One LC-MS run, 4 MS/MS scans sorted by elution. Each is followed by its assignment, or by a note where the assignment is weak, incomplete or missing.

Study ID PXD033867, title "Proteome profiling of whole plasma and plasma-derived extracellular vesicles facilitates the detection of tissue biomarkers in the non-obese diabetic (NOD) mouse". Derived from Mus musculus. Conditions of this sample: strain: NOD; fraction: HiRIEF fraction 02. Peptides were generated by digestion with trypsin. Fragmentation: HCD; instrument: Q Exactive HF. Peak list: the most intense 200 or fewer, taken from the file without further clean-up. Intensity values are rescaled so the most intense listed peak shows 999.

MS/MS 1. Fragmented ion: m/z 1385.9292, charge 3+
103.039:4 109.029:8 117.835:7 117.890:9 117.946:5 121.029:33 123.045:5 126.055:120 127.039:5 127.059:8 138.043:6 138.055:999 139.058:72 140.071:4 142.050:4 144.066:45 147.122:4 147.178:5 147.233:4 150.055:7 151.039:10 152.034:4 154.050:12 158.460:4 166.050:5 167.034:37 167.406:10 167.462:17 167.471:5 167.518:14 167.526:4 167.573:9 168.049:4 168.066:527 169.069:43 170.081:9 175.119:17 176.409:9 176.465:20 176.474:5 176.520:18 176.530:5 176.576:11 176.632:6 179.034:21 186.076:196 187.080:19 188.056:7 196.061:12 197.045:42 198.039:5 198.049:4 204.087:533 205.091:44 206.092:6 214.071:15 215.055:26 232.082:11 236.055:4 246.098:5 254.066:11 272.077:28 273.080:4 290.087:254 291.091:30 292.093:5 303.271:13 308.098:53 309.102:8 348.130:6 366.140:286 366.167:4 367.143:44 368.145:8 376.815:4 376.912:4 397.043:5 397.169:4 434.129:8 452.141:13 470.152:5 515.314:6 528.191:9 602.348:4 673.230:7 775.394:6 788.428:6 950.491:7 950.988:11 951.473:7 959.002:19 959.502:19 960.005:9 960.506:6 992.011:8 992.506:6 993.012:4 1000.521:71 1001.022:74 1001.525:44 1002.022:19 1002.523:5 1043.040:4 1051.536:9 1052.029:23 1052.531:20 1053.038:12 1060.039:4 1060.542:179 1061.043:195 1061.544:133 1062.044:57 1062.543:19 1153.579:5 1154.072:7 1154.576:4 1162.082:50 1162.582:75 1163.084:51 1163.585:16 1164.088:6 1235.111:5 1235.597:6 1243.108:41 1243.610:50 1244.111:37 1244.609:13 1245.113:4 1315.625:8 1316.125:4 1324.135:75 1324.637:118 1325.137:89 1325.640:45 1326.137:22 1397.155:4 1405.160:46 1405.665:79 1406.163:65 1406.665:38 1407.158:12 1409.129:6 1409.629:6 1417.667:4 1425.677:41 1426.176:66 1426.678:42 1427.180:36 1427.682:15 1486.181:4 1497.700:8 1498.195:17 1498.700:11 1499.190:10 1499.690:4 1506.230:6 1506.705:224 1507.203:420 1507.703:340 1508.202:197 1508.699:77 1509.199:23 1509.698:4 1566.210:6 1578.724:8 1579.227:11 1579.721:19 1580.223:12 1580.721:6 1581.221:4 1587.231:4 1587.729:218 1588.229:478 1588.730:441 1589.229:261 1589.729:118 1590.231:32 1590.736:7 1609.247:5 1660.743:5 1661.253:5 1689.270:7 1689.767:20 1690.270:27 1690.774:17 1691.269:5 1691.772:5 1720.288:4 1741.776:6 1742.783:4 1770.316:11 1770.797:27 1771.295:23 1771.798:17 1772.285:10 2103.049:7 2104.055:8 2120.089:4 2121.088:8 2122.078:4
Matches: none found

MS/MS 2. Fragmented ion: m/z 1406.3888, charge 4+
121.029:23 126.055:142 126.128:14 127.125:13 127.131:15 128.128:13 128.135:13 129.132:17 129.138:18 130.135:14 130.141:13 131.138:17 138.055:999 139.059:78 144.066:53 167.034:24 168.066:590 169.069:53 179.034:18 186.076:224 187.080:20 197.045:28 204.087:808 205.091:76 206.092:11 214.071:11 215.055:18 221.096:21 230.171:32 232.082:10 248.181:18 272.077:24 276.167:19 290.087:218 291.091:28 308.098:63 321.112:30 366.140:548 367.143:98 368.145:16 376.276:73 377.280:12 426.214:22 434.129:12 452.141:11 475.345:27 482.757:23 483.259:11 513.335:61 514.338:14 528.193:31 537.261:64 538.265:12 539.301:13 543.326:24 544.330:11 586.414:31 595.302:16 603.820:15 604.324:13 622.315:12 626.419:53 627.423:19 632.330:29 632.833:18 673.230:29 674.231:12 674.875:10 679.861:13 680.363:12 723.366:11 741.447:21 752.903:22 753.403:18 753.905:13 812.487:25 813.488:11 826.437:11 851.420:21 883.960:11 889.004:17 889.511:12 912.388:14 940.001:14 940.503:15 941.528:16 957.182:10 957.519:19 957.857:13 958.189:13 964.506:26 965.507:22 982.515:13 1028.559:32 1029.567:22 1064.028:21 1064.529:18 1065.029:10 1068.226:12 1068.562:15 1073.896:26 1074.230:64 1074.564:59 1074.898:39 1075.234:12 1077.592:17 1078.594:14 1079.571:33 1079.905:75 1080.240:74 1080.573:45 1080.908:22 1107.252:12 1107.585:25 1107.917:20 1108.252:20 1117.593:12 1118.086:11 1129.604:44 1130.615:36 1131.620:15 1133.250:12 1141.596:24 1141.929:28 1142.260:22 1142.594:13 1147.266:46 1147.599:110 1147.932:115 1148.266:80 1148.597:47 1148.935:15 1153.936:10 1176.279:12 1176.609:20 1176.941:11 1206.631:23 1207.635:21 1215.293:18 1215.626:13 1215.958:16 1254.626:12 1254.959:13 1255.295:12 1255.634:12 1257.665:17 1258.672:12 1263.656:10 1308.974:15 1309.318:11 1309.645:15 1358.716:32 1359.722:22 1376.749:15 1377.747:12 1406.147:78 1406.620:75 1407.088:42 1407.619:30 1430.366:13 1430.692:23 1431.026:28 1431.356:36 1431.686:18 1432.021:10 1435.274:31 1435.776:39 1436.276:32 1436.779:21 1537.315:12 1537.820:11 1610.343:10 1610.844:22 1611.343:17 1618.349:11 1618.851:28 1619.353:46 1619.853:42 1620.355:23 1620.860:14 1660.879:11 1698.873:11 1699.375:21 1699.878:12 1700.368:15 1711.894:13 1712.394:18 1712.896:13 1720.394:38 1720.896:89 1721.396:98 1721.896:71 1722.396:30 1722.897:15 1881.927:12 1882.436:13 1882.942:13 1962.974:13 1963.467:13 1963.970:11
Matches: unknown

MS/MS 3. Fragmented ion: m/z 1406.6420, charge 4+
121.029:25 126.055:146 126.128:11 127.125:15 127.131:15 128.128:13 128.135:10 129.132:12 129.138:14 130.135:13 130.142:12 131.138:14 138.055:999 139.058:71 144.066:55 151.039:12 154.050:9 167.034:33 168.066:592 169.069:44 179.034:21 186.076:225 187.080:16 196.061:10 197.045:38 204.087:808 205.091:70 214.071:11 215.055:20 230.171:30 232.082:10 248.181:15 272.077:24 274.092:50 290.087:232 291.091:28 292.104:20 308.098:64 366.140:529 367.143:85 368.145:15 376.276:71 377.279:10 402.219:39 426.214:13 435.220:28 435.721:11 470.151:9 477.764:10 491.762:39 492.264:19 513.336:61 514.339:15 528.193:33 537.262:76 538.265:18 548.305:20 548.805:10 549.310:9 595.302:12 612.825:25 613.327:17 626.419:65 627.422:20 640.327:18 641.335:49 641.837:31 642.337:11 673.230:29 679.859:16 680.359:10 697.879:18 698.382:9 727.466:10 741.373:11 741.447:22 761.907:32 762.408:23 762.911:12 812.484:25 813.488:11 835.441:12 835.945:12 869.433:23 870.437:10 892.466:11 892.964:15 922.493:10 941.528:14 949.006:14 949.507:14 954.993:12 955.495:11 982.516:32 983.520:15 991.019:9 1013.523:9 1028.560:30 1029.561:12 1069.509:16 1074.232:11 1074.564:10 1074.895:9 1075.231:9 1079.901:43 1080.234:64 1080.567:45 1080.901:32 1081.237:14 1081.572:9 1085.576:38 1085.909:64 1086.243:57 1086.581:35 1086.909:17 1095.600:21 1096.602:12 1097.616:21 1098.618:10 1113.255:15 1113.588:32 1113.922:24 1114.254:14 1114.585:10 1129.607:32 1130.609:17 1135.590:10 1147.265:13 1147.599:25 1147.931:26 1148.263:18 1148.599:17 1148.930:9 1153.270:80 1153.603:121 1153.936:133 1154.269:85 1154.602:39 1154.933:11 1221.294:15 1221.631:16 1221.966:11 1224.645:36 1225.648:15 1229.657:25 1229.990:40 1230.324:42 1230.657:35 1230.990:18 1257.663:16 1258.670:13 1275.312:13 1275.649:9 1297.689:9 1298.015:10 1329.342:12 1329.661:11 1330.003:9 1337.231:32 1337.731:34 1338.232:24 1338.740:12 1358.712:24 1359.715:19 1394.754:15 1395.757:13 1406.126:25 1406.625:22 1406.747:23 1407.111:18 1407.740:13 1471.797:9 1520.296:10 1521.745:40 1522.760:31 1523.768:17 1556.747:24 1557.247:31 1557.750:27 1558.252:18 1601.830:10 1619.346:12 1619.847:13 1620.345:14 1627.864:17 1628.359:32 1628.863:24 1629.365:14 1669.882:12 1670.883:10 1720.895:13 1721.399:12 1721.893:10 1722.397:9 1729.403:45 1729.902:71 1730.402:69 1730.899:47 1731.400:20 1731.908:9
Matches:
1. [TMT6plex]-GDTHTQILEGLQFNLTQTSEADIHK[TMT6plex] with an N-glycan of about 2368 Da, composition not settled, taking the precursor as the M+1 isotope peak, probability 0.90
Labelled peaks: reporter at 126.128 | reporter at 127.125 | reporter at 127.131 | reporter at 128.128 | reporter at 128.135 | reporter at 129.132 | reporter at 129.138 | reporter at 130.135 | reporter at 130.142 | reporter at 131.138 | HexNAc fragment oxonium at 138.055 | HexNAc fragment oxonium isotope at 139.058 | HexNAc fragment oxonium at 144.066 | HexNAc-2H2O oxonium at 168.066 | HexNAc-2H2O oxonium isotope at 169.069 | HexNAc-H2O oxonium at 186.076 | HexNAc-H2O oxonium isotope at 187.080 | HexNAc oxonium at 204.087 | HexNAc oxonium isotope at 205.091 | whole tag at 230.171 | NeuAc-H2O oxonium at 274.092 | NeuAc oxonium at 292.104 | HexHexNAc oxonium at 366.140 | HexHexNAc oxonium isotope at 367.143 | HexHexNAc oxonium 2nd isotope at 368.145 | y1 at 376.276 | y1 isotope at 377.279 | b2 at 402.219 | b6-H2O^2 at 426.214 | b6^2 at 435.220 | b6^2 isotope at 435.721 | b7^2 at 491.762 | b7^2 isotope at 492.264 | y2 at 513.336 | y2 isotope at 514.339 | Hex2HexNAc oxonium at 528.193 | b8^2 at 548.305 | b8^2 isotope at 548.805 | b8^2 2nd isotope at 549.310 | b9^2 at 612.825 | b9^2 isotope at 613.327 | y3 at 626.419 | y3 isotope at 627.422 | b4 at 640.327 | b10^2 at 641.335 | b10^2 isotope at 641.837 | b10^2 2nd isotope at 642.337 | y10^2 at 679.859 | y10^2 isotope at 680.359 | b11^2 at 697.879 | b11^2 isotope at 698.382 | b5 at 741.373 | y4 at 741.447 | b12^2 at 761.907 | b12^2 isotope at 762.408 | b12^2 2nd isotope at 762.911 | y5 at 812.484 | y5 isotope at 813.488 | b13^2 at 835.441 | b13^2 isotope at 835.945 | b6 at 869.433 | b6 isotope at 870.437 | b14^2 at 892.466 | b14^2 isotope at 892.964 | y6 at 941.528 | b15^2 at 949.006 | b15^2 isotope at 949.507 | b7 at 982.516 | b7 isotope at 983.520 | y7 at 1028.560 | y7 isotope at 1029.561 | Y0^3 at 1085.576 | Y0^3 isotope at 1085.909 | Y0^3 2nd isotope at 1086.243 | Y0^3 3rd isotope at 1086.581 | b8 at 1095.600 | b8 isotope at 1096.602 | y8 at 1129.607 | y8 isotope at 1130.609 | Y1^3 at 1153.270 | Y1^3 isotope at 1153.603 | Y1^3 2nd isotope at 1153.936 | Y1^3 3rd isotope at 1154.269 | b9 at 1224.645 | b9 isotope at 1225.648 | y9 at 1257.663 | y9 isotope at 1258.670 | y10 at 1358.712 | y10 isotope at 1359.715 | b11 at 1394.754 | b11 isotope at 1395.757 | Y0^2 at 1627.864 | Y0^2 isotope at 1628.359 | Y0^2 2nd isotope at 1628.863 | Y0^2 3rd isotope at 1629.365 | b13 at 1669.882 | b13 isotope at 1670.883 | Y1^2 at 1729.403 | Y1^2 isotope at 1729.902 | Y1^2 2nd isotope at 1730.402 | Y1^2 3rd isotope at 1730.899

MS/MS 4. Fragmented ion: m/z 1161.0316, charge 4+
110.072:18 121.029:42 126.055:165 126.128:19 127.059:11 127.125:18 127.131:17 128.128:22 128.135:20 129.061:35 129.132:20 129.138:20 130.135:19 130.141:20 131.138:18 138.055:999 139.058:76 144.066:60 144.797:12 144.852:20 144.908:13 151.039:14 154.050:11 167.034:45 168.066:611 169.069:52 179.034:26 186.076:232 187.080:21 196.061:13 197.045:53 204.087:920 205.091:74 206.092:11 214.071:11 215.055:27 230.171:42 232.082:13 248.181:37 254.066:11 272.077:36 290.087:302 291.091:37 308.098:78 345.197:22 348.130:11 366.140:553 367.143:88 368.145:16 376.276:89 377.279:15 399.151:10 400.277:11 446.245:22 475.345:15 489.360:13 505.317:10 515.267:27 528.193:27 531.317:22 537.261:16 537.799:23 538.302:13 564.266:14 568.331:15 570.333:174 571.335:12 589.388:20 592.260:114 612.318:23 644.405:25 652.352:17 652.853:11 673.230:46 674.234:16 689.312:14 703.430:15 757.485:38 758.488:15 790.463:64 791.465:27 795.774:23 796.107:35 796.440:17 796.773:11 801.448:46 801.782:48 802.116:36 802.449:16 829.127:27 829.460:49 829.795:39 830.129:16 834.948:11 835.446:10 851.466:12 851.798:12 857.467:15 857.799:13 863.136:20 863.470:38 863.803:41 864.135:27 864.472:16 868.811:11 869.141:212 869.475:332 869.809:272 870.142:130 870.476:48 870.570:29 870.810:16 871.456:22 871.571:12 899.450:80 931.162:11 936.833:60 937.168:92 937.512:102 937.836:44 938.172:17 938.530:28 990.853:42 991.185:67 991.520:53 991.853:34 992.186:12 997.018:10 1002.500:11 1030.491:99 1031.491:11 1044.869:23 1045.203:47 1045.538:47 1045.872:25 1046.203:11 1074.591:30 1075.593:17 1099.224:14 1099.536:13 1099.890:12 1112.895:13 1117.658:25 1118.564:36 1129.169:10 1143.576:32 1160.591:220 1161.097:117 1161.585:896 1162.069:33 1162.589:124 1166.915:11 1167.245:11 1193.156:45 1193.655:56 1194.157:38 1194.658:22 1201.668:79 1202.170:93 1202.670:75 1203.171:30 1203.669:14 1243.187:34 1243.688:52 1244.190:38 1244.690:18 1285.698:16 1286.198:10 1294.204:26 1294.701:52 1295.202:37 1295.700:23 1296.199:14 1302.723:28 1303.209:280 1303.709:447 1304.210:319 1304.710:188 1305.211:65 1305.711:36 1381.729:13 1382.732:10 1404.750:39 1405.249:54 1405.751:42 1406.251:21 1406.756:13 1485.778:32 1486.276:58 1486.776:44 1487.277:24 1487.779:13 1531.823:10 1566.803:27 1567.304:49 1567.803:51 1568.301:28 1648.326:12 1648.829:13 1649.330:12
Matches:
1. [TMT6plex]-GLMLLLN[Glycan:HexNAc4Hex5NeuGc2]DTQHFSNNVK[TMT6plex] selected as M+2, probability 0.90
Labelled peaks: immonium H at 110.072 | reporter at 126.128 | reporter at 127.125 | reporter at 127.131 | reporter at 128.128 | reporter at 128.135 | reporter at 129.132 | reporter at 129.138 | reporter at 130.135 | reporter at 130.141 | reporter at 131.138 | HexNAc fragment oxonium at 138.055 | HexNAc fragment oxonium isotope at 139.058 | HexNAc fragment oxonium at 144.066 | HexNAc-2H2O oxonium at 168.066 | HexNAc-2H2O oxonium isotope at 169.069 | HexNAc-H2O oxonium at 186.076 | HexNAc-H2O oxonium isotope at 187.080 | HexNAc oxonium at 204.087 | HexNAc oxonium isotope at 205.091 | HexNAc oxonium 2nd isotope at 206.092 | whole tag at 230.171 | NeuGc-H2O oxonium at 290.087 | NeuGc-H2O oxonium isotope at 291.091 | NeuGc oxonium at 308.098 | HexHexNAc oxonium at 366.140 | HexHexNAc oxonium isotope at 367.143 | HexHexNAc oxonium 2nd isotope at 368.145 | y1 at 376.276 | y1 isotope at 377.279 | b2 at 400.277 | y2 at 475.345 | Hex2HexNAc oxonium at 528.193 | b3 at 531.317 | y7^2 at 537.799 | y7^2 isotope at 538.302 | y3 at 589.388 | b4 at 644.405 | y9^2 at 652.352 | y9^2 isotope at 652.853 | y4 at 703.430 | b5 at 757.485 | b5 isotope at 758.488 | y5 at 790.463 | y5 isotope at 791.465 | Y0^3 at 801.448 | Y0^3 isotope at 801.782 | Y0^3 2nd isotope at 802.116 | Y0^3 3rd isotope at 802.449 | Y1^3 at 869.141 | Y1^3 isotope at 869.475 | Y1^3 2nd isotope at 869.809 | Y1^3 3rd isotope at 870.142 | b6 at 870.570 | y13-NH3^2 at 871.456 | b6 isotope at 871.571 | Y2^3 at 936.833 | Y2^3 isotope at 937.168 | Y3^3 at 990.853 | Y3^3 isotope at 991.185 | Y3^3 2nd isotope at 991.520 | Y3^3 3rd isotope at 991.853 | Y4^3 at 1044.869 | Y4^3 isotope at 1045.203 | Y4^3 2nd isotope at 1045.538 | Y4^3 3rd isotope at 1045.872 | y7 at 1074.591 | y7 isotope at 1075.593 | Y0^2 at 1201.668 | Y0^2 isotope at 1202.170 | Y0^2 2nd isotope at 1202.670 | Y0^2 3rd isotope at 1203.171 | y9-H2O at 1285.698 | Y1^2 at 1303.209 | Y1^2 isotope at 1303.709 | Y1^2 2nd isotope at 1304.210 | Y1^2 3rd isotope at 1304.710 | Y2^2 at 1404.750 | Y2^2 isotope at 1405.249 | Y2^2 2nd isotope at 1405.751 | Y2^2 3rd isotope at 1406.251 | Y3^2 at 1485.778 | Y3^2 isotope at 1486.276 | Y3^2 2nd isotope at 1486.776 | Y3^2 3rd isotope at 1487.277 | Y4^2 at 1566.803 | Y4^2 isotope at 1567.304 | Y4^2 2nd isotope at 1567.803 | Y4^2 3rd isotope at 1568.301